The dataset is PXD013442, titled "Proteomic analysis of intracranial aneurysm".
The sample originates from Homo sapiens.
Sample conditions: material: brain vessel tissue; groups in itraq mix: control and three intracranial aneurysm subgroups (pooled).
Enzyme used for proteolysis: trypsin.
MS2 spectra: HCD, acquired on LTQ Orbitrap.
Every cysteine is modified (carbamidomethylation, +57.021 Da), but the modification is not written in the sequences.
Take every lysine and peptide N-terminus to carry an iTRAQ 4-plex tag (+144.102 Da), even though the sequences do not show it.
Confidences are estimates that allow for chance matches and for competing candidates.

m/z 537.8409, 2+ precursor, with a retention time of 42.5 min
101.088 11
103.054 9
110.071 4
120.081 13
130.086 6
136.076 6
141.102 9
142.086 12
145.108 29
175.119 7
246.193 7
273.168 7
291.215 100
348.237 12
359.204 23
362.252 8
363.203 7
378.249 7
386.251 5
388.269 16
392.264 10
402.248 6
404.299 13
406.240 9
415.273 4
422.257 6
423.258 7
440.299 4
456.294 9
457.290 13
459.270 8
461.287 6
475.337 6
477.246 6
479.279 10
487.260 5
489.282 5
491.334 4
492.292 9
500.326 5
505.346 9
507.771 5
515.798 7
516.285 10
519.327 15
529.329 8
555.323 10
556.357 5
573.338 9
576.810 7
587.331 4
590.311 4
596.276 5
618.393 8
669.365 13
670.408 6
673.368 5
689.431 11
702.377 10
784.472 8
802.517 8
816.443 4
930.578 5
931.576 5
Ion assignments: 291.22 -> y1; 406.24 -> y2; 519.33 -> y3; 618.39 -> y4; 689.43 -> y5; 802.52 -> y6; 273.17 -> b1; 386.25 -> b2; 457.29 -> b3; 556.36 -> b4; 784.47 -> b6; 529.33 -> p-17^2+; 145.11 -> intact tag
First choice: QLAVLDK 99%
Elemental formula: C43[13C]6H87N11[15N]2O13
Calculated monoisotopic mass: 1073.6688 Da
Precursor mass error: -1.5 ppm
Protein: Vitamin K-dependent protein S (PROS1, P07225)
Position in protein: 603-609
Protein's organism: Homo sapiens
Measured neutral mass: 1073.667 Da
Order not shown by the fragments: none